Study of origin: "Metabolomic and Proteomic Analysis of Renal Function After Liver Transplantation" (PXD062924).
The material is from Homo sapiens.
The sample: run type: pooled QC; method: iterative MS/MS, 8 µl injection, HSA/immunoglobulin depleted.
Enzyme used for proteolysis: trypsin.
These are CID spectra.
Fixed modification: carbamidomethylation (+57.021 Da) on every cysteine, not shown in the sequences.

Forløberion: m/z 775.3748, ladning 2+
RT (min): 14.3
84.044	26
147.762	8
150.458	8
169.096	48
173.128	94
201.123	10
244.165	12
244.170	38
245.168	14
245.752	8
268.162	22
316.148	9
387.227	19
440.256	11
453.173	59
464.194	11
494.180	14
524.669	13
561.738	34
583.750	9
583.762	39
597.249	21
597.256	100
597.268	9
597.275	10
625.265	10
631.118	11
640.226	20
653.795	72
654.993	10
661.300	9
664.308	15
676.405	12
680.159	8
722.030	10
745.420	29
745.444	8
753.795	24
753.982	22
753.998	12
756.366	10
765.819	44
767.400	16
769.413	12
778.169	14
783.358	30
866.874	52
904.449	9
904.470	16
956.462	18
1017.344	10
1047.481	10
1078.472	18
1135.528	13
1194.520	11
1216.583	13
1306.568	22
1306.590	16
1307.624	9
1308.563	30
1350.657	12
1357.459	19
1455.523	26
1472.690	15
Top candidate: unknown
Neutral mass: 1548.735 Da